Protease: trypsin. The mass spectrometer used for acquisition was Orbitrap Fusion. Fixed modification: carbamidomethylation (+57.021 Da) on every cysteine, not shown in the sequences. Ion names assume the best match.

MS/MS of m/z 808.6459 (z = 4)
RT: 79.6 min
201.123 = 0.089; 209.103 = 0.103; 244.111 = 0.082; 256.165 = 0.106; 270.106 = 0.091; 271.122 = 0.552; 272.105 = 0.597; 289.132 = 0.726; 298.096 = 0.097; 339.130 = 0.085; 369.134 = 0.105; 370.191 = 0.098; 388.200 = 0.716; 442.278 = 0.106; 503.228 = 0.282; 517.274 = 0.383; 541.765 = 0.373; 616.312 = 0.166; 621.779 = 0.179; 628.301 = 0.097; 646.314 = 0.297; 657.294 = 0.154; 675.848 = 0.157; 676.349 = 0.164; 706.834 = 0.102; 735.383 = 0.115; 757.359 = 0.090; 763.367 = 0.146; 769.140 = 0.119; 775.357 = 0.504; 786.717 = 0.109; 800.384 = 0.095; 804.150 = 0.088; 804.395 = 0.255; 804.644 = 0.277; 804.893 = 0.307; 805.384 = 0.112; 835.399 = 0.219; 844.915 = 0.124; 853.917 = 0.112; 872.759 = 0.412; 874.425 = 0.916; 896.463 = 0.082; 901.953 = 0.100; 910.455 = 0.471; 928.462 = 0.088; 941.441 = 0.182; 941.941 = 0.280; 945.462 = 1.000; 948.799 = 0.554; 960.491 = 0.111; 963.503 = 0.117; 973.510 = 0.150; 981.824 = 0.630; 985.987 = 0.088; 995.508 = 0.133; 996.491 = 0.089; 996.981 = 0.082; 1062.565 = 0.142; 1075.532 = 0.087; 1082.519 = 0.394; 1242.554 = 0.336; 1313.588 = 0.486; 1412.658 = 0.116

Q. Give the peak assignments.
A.
- int(SL), 201.12
- int(HA), 209.10
- int(PDG), 270.11
- b2-H2O, 271.12
- b2-NH3, 272.11
- b2, 289.13
- int(CH), 298.10
- int(ACH), 369.13
- b3-H2O, 370.19
- b3, 388.20
- b4, 503.23
- y5, 517.27
- y10 2+, 541.77
- b5, 616.31
- y11 2+, 621.78
- y6-H2O, 628.30
- y6, 646.31
- y12 2+, 657.29
- b11 2+, 675.85
- b11 2+ iso1, 676.35
- y13 2+, 706.83
- y14 2+, 763.37
- y7, 775.36
- b21 3+, 786.72
- parent-H2O 4+, 804.15
- parent-NH3 4+, 804.40
- parent-NH3 4+ iso1, 804.64
- parent-NH3 4+ iso2, 804.89
- y16 2+, 835.40
- b15-H2O 2+, 844.92
- b15 2+, 853.92
- y24 3+, 872.76
- y8, 874.43
- b16-NH3 2+, 901.95
- b16 2+, 910.46
- y18 2+, 941.44
- y18 2+ iso1, 941.94
- y9, 945.46
- y26 3+, 948.80
- y27 3+, 981.82
- b18 2+, 995.51
- b19 2+, 1075.53
- y10, 1082.52
- y11, 1242.55
- y12, 1313.59
- y13, 1412.66

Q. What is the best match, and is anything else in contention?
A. CKVDLPRPQQQPDGSLVACHAVEEGRLGD (secure, 99%)